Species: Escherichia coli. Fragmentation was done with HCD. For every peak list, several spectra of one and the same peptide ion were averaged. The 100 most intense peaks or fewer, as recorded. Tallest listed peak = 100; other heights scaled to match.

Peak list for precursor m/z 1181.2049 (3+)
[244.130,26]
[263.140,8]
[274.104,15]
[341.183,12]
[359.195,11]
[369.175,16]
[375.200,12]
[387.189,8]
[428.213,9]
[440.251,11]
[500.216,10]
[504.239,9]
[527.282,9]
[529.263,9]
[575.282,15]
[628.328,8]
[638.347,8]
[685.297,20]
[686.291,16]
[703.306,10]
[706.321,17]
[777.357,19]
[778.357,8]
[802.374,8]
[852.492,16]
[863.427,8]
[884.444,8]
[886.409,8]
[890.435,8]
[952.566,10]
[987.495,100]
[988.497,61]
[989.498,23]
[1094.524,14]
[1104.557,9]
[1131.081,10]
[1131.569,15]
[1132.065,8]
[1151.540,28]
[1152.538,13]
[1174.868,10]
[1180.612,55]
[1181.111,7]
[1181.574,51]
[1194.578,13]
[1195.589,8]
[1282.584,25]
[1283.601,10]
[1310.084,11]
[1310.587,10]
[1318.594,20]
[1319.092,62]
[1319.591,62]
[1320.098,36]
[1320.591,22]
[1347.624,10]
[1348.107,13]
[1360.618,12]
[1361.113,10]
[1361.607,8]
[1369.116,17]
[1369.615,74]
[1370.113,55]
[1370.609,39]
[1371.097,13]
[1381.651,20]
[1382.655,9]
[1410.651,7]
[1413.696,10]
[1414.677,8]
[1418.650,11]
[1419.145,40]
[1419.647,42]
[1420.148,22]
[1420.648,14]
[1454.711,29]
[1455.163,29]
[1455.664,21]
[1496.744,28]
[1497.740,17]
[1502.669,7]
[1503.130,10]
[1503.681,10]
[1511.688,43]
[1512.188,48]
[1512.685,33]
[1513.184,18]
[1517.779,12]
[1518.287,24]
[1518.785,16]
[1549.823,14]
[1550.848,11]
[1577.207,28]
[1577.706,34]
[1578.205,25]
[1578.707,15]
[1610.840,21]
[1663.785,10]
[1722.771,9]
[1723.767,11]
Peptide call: SGLMNAVTPQRENSM(ox)AC(cam)VSFPTC(cam)PLAMAEAER
ID confidence: tentative
Could also be: SGLM(ox)NAVTPQRENSMAC(cam)VSFPTC(cam)PLAMAEAER, speculative
Same sequence; the site is what is uncertain.
Peak annotations, taking the likeliest candidate: 375.200 is y3+ | 504.239 is y4+ | 575.282 is y5+ | 706.321 is y6+ | 777.357 is y7+ | 890.435 is y8+ | 987.495 is y9+ | 1577.207 is y28++ | 1418.650 is b26++ | 1511.688 is y27-NH3++ | 1381.651 is b13-NH3+ | 778.357 is y7+ isotope | 988.497 is y9+ isotope | 989.498 is y9+ 2nd isotope | 1382.655 is b13-NH3+ isotope | 1512.188 is y27-NH3++ isotope | 1512.685 is y27-NH3++ 2nd isotope | 1513.184 is y27-NH3++ 3rd isotope | 1577.706 is y28++ isotope | 1578.205 is y28++ 2nd isotope | 1578.707 is y28++ 3rd isotope